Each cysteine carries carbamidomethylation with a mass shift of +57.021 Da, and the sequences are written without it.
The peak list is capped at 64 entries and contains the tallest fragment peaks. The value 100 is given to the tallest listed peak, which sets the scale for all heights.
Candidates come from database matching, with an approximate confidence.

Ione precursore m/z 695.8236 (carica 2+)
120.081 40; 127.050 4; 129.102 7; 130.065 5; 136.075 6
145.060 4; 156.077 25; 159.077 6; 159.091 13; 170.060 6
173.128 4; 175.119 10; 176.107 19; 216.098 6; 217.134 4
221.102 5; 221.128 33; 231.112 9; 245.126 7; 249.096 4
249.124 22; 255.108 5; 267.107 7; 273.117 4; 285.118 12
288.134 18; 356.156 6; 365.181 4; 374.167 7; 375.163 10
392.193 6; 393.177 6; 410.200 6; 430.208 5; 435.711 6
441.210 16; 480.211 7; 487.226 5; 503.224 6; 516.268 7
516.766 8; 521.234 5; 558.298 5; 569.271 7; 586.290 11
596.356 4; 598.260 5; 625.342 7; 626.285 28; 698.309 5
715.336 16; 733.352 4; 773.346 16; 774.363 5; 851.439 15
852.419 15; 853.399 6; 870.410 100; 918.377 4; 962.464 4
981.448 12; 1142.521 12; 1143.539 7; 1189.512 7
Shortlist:
* FTGSQPFGQGVEH (secure, 99%)
Modifications: none
Molecular formula: C62H87N17O20
Mass error: +0.9 ppm
Share of listed intensity explained: 65%
Protein match: Thrombospondin-1 (THBS1, P07996)
Protein's organism: Homo sapiens
Observed mass: 1389.633 Da
Peak identities: immonium F 120.081 | int GS-H2O 127.050 | int GS 145.060 | y1 156.077 | int TG 159.077 | int SQ 216.098 | int PF-CO 217.134 | a2 221.128 | b2-H2O 231.112 | int PF 245.126 | b2 249.124 | int GSQ-H2O 255.108 | y2-H2O 267.107 | int GSQ 273.117 | y2 285.118 | b3-H2O 288.134 | a4 365.181 | int TGSQ 374.167 | b4-H2O 375.163 | b4 393.177 | int QPFG 430.208 | y8 2+ 435.711 | y4 441.210 | int PFGQG 487.226 | b5-H2O 503.224 | b5 521.234 | y5 569.271 | y6 626.285 | y7 773.346 | y8 870.410 | y9-NH3 981.448 | y11 1142.521

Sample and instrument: Origin (species): Homo sapiens. Experimental condition: material: L-PRF conditioned medium; extract: conditioned medium, 3 kDa ultrafiltration. Digestion was done with trypsin. For these measurements the instrument was LTQ Orbitrap Elite and fragmentation was done by HCD.